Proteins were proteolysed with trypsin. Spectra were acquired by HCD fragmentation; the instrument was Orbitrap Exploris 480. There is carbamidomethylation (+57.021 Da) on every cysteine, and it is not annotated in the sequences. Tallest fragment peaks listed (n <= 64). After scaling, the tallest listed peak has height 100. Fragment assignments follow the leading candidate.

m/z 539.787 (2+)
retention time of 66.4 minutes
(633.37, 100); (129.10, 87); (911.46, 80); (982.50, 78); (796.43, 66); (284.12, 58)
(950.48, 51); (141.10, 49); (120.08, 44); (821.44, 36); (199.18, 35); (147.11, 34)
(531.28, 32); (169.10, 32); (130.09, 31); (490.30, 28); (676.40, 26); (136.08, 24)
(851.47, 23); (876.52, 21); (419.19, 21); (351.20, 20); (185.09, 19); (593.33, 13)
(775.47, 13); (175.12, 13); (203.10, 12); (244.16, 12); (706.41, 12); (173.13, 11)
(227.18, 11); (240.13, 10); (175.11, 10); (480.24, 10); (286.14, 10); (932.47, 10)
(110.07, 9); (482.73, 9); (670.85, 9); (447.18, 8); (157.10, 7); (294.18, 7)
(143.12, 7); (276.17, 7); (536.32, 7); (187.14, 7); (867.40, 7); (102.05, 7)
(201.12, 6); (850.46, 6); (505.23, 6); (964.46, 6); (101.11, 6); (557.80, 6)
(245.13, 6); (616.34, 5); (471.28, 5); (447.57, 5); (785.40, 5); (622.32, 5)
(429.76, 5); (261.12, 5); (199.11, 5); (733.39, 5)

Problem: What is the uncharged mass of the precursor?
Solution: 1077.559 Da, obtained as 2 × (m/z − 1.00728).

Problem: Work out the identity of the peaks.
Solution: 147.11 y1, 294.18 y2, 351.20 y3, 480.24 y4, 593.33 y5, 706.41 y6, 821.44 y7, 950.48 y8, 785.40 b7, 932.47 b8, 129.10 y1-H2O, 130.09 y1-NH3, 240.13 b2-H2O, 101.11 a1, 531.28 p-NH3++, 102.05 E immonium, 120.08 F immonium

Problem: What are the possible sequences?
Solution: KEDILEGFK [highly likely]

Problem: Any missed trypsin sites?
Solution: After K1; 1 in total.